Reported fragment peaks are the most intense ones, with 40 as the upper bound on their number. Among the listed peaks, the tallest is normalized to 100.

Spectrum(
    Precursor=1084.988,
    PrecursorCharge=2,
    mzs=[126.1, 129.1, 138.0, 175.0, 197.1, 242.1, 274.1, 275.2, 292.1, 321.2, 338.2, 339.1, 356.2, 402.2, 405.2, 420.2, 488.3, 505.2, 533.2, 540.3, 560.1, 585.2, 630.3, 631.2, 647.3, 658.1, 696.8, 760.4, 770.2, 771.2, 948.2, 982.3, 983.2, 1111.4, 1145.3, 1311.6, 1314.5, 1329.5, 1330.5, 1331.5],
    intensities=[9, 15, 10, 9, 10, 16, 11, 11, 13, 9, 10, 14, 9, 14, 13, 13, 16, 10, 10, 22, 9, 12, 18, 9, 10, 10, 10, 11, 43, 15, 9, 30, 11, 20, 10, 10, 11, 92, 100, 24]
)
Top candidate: KYQLNLPS[Phospho]YPDTECVYR
Confidence: 0.98
Not ruled out: none found
Formula: C94H142N23O32PS; Theoretical neutral mass: 2167.9650 Da; Matched intensity: 40%; Backbone bonds with an ion: 11 of 16; Protein match: NAD(P)H-hydrate epimerase (Naxe, Q8K4Z3); Precursor neutral mass: 2167.961 Da; Order not fixed by the main ion series: K1-Y2, P7-S8, P10-D11, T12-E13, C14-V15
Peak assignments: y1 = 175.0 | b2-H2O = 274.1 | b2 = 292.1 | y2-NH3 = 321.2 | y2 = 338.2 | b3-H2O = 402.2 | b3 = 420.2 | b4 = 533.2 | y4 = 540.3 | b5-NH3 = 630.3 | b5-NH3 13C = 631.2 | b5 = 647.3 | b6 = 760.4 | y6 = 770.2 | y6 13C = 771.2 | y8 = 982.3 | y8 13C = 983.2 | y9 = 1145.3 | y11-H3PO4 = 1311.6

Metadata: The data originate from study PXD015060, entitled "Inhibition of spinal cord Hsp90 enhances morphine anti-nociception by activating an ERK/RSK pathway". Material from Mus musculus was analysed. Experimental condition: material: spinal cord lysate; extract: SDS-PAGE gel slice, in-gel trypsin digest. These spectra were measured on Orbitrap Fusion Lumos. MS2 resolution: low (0.5 m/z tolerance).